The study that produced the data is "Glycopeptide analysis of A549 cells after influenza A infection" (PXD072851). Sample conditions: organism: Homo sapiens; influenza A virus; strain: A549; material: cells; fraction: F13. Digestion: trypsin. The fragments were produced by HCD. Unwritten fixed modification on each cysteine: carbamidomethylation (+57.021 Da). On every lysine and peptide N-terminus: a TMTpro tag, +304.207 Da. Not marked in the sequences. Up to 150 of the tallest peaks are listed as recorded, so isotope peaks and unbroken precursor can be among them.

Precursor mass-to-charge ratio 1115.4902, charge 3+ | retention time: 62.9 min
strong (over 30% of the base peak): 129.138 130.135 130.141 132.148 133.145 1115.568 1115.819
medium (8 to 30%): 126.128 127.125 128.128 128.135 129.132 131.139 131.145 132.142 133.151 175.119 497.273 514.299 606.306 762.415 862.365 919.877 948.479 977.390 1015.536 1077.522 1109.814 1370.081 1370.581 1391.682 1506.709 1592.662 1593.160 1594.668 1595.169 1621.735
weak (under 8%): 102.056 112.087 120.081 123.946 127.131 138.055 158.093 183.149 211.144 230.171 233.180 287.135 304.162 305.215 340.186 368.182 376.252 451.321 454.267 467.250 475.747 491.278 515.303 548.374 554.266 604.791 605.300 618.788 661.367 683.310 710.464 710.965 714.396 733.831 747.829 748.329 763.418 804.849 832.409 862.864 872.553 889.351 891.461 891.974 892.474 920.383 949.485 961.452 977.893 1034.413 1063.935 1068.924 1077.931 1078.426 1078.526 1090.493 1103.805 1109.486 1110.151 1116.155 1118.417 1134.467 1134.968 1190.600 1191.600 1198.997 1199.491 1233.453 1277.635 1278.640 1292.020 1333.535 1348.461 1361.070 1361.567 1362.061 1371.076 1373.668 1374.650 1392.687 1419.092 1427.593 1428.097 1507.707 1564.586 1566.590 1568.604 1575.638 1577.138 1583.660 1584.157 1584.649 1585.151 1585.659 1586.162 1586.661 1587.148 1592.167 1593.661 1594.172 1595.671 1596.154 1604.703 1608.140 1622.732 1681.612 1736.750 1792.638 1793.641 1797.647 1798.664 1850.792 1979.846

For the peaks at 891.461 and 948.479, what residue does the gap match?
Difference 57.018, in line with glycine (G) (residue mass 57.021).

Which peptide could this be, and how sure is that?
ADDSREEEEENDDDNSLEGETFPLER (confidence 0.99)

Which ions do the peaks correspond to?
E immonium = 102.056, R-NH3 immonium = 112.087, F immonium = 120.081, tag reporter = 126.128, tag reporter = 127.125, tag reporter = 127.131, tag reporter = 128.128, tag reporter = 128.135, tag reporter = 129.132, tag reporter = 129.138, tag reporter = 130.135, tag reporter = 130.141, tag reporter = 131.139, tag reporter = 131.145, tag reporter = 132.142, tag reporter = 132.148, tag reporter = 133.145, tag reporter = 133.151, y1-NH3 = 158.093, y1 = 175.119, internal PL-CO = 183.149, internal PL = 211.144, y2-NH3 = 287.135, y2 = 304.162, tag ion = 305.215, internal PLE = 340.186, b1 = 376.252, b2 = 491.278, y4-NH3 = 497.273, y4 = 514.299, y4 isotope = 515.303, b7 2+ = 554.266, b3 = 606.306, b8 2+ = 618.788, y5 = 661.367, b9 2+ = 683.310, b10 2+ = 747.829, b10 2+ isotope = 748.329, y6 = 762.415, y6 isotope = 763.418, b11 2+ = 804.849, b5-NH3 = 832.409, b12 2+ = 862.365, b12 2+ isotope = 862.864, y7 = 891.461, b13 2+ = 919.877, b13 2+ isotope = 920.383, y8 = 948.479, y8 isotope = 949.485, b6-NH3 = 961.452, b14 2+ = 977.390, b14 2+ isotope = 977.893, b15 2+ = 1034.413, b16-H2O 2+ = 1068.924, y9 = 1077.522, b16 2+ = 1077.931, b16 2+ isotope = 1078.426, y9 isotope = 1078.526, b7-NH3 = 1090.493, precursor-H2O 3+ = 1109.486, precursor-H2O 3+ isotope = 1109.814, precursor-H2O 3+ 2nd isotope = 1110.151, b17 2+ = 1134.467, b17 2+ isotope = 1134.968, y10 = 1190.600, y10 isotope = 1191.600, b18 2+ = 1198.997, b18 2+ isotope = 1199.491, y11 = 1277.635, y11 isotope = 1278.640, b20 2+ = 1292.020, b21-H2O 2+ = 1333.535, y23-H2O 2+ = 1361.070, y23-H2O 2+ isotope = 1361.567, y23-H2O 2+ 2nd isotope = 1362.061, y23 2+ = 1370.081, y23 2+ isotope = 1370.581, y23 2+ 2nd isotope = 1371.076, y12-H2O = 1373.668, y12-NH3 = 1374.650, y12 = 1391.682, y12 isotope = 1392.687, y24-NH3 2+ = 1419.092, y24 2+ = 1427.593, y24 2+ isotope = 1428.097, y13 = 1506.709, y13 isotope = 1507.707, y14-NH3 = 1604.703, y14 = 1621.735, y14 isotope = 1622.732, y15 = 1736.750, y16 = 1850.792, y17 = 1979.846

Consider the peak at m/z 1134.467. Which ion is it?
The identity of the m/z 1134.467 peak is b17 2+: the first 17 residues (ADDSREEEEENDDDNSL), charge 2+.

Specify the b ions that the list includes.
b1, b2, b3, b7, b8, b9, b10, b11, b12, b13, b14, b15, b16, b17, b18 and b20.

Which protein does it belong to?
Striatin-interacting protein 1 (STRIP1, Q5VSL9, Homo sapiens), residues 375 to 400.

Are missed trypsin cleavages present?
1, on the C-terminal side of R5.